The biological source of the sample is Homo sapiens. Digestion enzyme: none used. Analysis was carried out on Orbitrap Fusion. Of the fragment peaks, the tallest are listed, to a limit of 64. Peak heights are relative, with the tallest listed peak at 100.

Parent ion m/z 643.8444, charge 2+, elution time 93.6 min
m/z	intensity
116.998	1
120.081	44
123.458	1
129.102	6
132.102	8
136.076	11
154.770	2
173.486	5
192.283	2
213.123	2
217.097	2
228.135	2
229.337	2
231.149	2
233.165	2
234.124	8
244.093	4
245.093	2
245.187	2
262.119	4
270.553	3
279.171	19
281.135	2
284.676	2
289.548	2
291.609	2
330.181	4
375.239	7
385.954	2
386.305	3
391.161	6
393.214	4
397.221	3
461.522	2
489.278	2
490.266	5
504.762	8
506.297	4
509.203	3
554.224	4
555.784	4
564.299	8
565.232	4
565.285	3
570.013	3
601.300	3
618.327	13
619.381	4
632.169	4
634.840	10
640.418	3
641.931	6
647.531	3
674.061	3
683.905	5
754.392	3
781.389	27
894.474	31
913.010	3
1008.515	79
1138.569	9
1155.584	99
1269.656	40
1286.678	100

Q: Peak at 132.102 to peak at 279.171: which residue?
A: Observed difference: 147.069. Matching residue: phenylalanine (F). Residue mass: 147.068.

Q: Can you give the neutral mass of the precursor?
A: 1285.674 Da, where the mass equals 2 times (m/z − 1.00728).

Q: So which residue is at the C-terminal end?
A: That is leucine or isoleucine (L/I).

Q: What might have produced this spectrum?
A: KVFDQYLNFI
Reliability: very strong

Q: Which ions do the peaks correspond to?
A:
132.102: y1
279.171: y2
393.214: y3
506.297: y4
375.239: b3
490.266: b4
618.327: b5
781.389: b6
894.474: b7
1008.515: b8
504.762: b8²⁺
1155.584: b9
601.300: b5-NH3
634.840: parent-H2O²⁺
1286.678: parent
228.135: LN internal
234.124: NF-CO internal
244.093: DQ internal
262.119: NF internal
391.161: FDQ internal
554.224: FDQY internal
120.081: F immonium
136.076: Y immonium